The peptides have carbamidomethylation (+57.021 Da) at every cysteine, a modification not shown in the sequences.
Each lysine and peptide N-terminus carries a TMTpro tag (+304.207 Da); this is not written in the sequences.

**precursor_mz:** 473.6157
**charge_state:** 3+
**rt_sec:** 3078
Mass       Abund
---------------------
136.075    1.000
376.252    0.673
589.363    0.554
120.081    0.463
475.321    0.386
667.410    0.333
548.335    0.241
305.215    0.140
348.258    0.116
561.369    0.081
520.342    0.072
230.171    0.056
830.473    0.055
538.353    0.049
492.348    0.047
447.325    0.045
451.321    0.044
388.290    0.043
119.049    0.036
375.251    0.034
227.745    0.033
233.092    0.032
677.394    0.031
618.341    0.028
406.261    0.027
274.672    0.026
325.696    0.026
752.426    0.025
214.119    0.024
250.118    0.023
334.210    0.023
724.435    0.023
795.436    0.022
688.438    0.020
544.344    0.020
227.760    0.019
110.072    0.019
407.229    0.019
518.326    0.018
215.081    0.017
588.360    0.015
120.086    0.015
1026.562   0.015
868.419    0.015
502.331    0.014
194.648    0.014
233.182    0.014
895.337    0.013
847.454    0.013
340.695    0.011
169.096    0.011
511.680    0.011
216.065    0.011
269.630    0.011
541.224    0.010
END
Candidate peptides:
- AVNYFS[Dehydrated]K (0.90)
Monoisotopic mass: 1417.8215 Da; Mass error: +2.7 ppm; Share of listed intensity explained: 80%; Cleavages seen: 6 of 6; Neutral mass: 1417.825 Da; Order taken from the database: none
Labelled peaks:
120.081 imm. F
136.075 imm. Y
214.119 int VN
305.215 cleaved tag
325.696 y3-NH3(2+)
334.210 y3(2+)
348.258 a1
376.252 b1
407.229 y4-NH3(2+)
447.325 a2
451.321 y1
475.321 b2
502.331 y2-H2O
520.342 y2
561.369 a3
589.363 b3
667.410 y3
724.435 a4
752.426 b4
830.473 y4
1026.562 y6-NH3

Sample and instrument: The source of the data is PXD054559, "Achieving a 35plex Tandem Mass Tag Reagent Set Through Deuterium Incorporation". Sample: Homo sapiens. Sample conditions: material: cells. Digested with trypsin. Peptides were fragmented with HCD.